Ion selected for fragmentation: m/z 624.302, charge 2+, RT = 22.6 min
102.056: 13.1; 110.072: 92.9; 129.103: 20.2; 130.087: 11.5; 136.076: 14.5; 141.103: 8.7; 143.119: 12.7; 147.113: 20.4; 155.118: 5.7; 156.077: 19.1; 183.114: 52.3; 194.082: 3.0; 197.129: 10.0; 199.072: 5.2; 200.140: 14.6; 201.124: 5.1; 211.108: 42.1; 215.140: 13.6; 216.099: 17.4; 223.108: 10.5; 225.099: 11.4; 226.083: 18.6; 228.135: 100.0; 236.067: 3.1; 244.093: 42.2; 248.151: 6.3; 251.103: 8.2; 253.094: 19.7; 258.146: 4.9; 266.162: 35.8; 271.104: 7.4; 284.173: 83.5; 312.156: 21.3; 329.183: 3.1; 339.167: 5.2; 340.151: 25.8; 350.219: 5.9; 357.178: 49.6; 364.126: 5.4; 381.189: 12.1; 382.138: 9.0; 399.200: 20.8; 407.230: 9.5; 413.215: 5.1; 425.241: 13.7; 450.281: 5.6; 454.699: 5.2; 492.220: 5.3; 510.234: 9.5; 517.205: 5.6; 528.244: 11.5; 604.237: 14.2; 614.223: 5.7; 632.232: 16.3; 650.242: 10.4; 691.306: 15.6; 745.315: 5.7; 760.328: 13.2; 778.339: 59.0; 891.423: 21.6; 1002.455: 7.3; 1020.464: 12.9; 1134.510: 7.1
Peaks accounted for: y1 +K 147.113, y2 +H 284.173, y3 +D 399.200, y4 +E 528.244, y5 +Y 691.306, y6 +S 778.339, y7 +I 891.423, y8 +E 1020.464, y9 +N 1134.510, b2 +LN 228.135, b3 +E 357.178, y1-18 129.103, y1-17 130.087, y2-18 266.162, y3-18 381.189, y4-18 510.234, y6-18 760.328, y8-18 1002.455, b2-17 211.108, b3-18 339.167, b3-17 340.151, a2 200.140, a3 329.183, internal-IS-18 183.114, internal-IS 201.124, internal-NE-28 216.099, internal-SY-28 223.108, internal-DH-28 225.099, internal-NE-18 226.083, internal-NE 244.093, internal-SY 251.103, internal-DH 253.094, internal-EDH-18 364.126, internal-EDH 382.138, E immonium 102.056, H immonium 110.072, Y immonium 136.076
What it could be:
1. LNEISYEDHK (firm)
Modified residues: none
Formula: C54H82N14O20
Backbone bonds with an ion: 9 of 9
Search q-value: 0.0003
Protein: Complement factor B (CFB, A0A3Q2IDD2)
Species: Equus caballus
Neutral mass: 1246.589 Da
Order not shown by the fragments: none

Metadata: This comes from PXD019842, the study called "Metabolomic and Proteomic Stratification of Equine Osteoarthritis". The material is from Equus caballus. Enzyme used for proteolysis: trypsin. Instrument | Q Exactive.